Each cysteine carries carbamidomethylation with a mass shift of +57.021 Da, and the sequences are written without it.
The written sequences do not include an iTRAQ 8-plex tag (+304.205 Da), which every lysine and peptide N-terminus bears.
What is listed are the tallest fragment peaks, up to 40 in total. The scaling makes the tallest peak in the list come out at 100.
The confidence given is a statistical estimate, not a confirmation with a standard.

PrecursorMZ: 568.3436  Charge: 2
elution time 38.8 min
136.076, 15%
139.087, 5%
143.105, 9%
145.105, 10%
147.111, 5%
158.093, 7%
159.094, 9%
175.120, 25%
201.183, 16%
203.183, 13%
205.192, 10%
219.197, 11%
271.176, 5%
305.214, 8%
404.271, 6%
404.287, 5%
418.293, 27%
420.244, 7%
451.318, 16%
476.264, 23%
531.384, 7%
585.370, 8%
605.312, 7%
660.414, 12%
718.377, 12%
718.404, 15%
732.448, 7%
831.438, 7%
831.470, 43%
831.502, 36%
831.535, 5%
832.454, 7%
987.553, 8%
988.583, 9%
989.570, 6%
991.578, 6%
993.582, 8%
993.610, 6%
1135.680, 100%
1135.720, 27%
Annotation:
* 175.120 = y1 +R
* 476.264 = y4 +MGL
* 605.312 = y5 +E
* 718.404 = y6 +L
* 418.293 = b1 +L
* 531.384 = b2 +L
* 660.414 = b3 +E
* 158.093 = y1-NH3
* 271.176 = y2-NH3
* 1135.680 = parent
* 305.214 = intact tag
Top hit: LLEMGLR
Probability correct: 98%
Precursor mass error: -1.0 ppm
Bonds covered: 4 of 6
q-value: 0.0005
Species: Felis catus

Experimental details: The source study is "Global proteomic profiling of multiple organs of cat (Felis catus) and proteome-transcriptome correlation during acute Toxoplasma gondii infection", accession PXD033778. Sample from Felis catus. Sample details: time: 7 days post-infection. Enzyme used for proteolysis: trypsin. Acquisition instrument: TripleTOF 5600.